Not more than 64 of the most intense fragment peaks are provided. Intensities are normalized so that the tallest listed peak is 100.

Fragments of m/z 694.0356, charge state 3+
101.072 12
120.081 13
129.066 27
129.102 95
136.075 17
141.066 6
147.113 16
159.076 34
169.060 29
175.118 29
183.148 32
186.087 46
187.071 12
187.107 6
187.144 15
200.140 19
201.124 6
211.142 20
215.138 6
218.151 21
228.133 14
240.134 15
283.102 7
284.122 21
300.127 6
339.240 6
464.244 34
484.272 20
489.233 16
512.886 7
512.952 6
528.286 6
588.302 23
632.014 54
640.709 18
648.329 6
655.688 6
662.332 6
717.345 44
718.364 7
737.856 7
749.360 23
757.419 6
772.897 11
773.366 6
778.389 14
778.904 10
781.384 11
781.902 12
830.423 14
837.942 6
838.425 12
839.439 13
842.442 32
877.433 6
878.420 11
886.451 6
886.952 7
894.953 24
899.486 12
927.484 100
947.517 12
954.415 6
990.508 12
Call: DAPIKEIEEKPLEVAQDR (99%)
Error: +0.1 ppm
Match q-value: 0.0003
Measured neutral mass: 2079.085 Da
Fragment ions: y8 927.484, y6 717.345, y8^2 464.244, a2 159.076, y14^2 842.442, b2-H2O 169.060, y1 175.118, y5 588.302, b3 284.122, y4 489.233, y7 830.423, y13^2 778.389, y16^2 947.517, b2 187.071, Q immonium 101.072, b16-H2O^2 886.952, y17^3 655.688, y9^2 528.286, y11-H2O^2 648.329

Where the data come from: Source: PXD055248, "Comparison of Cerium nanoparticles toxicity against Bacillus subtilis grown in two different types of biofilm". Organism: Bacillus subtilis. Digest: trypsin. Instrument | Q Exactive.